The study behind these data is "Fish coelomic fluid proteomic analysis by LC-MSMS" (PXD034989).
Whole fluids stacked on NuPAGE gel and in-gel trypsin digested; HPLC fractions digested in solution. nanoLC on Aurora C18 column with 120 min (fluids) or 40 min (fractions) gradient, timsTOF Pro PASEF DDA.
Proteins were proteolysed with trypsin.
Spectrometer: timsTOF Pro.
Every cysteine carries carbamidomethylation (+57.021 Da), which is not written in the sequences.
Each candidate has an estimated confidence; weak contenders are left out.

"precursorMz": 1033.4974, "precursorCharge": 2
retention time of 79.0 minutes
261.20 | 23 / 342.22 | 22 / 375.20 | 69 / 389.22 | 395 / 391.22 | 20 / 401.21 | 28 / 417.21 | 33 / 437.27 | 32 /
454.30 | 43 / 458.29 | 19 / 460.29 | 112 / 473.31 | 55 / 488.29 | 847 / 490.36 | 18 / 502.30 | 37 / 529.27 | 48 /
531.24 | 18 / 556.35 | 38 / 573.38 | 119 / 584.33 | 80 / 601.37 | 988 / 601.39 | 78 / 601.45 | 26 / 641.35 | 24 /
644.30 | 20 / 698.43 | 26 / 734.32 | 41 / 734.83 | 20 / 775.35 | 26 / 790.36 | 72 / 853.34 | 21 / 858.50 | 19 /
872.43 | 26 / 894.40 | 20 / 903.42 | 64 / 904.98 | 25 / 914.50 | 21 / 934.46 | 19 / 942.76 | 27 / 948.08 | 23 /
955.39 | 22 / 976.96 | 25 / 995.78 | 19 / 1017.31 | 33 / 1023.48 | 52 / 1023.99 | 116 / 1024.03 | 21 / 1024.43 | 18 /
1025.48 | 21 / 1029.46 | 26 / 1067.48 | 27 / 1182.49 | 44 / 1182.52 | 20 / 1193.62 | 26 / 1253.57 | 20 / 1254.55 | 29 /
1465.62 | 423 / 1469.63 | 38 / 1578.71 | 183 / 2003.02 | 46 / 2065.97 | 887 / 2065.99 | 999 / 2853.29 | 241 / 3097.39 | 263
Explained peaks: {"y3": 401.21, "y5": 529.27, "y6": 644.30, "y9": 1067.48, "y13": 1465.62, "y14": 1578.71, "y16++": 903.42, "y17++": 976.96, "b3": 389.22, "b4": 488.29, "b5": 601.37, "b6": 698.43, "a4": 460.29, "a5": 573.38, "precursor": 2065.99, "int FQV": 375.20}
Potential peptides:
1) LFQVIPDADLYM[Oxidation]DAGPER (confidence 99%)
Mass error: -1.2 ppm
Intensity explained: 60%
Bonds covered: 10 of 17